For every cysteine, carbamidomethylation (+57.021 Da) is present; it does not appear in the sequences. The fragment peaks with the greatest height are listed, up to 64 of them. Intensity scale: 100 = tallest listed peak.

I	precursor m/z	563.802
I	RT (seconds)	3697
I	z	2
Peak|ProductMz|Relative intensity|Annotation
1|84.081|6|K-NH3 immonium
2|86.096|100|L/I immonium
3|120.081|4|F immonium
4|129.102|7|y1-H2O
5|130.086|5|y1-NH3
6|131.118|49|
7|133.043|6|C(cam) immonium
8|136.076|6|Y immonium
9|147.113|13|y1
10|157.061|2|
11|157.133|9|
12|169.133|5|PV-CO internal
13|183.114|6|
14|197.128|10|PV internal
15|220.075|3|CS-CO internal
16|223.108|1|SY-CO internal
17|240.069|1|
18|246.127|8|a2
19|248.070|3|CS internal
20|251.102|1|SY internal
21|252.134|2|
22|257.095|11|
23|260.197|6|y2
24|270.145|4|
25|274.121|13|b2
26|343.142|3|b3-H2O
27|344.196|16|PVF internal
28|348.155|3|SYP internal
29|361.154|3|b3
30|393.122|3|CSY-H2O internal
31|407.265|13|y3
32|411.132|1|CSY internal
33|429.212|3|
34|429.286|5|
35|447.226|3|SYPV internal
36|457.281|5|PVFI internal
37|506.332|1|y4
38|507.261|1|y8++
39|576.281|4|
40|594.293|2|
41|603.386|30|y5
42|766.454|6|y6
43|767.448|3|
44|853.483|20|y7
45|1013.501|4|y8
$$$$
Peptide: LCSYPVFIK
Match probability: 0.99
PTMs: only the fixed ones | Formula: C54H83N11O13S | Share of listed intensity explained: 76% | Cleavages seen: 8 of 8 | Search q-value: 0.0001 | Source protein: Aspartate ammonia-lyase (aspA, P56149) | Species: Helicobacter pylori | Precursor neutral mass: 1125.589 Da | Residues the ladder does not order: none

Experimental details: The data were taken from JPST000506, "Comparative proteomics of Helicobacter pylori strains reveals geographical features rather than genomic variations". Sample conditions: organism: Helicobacter pylori. Cleaved with trypsin.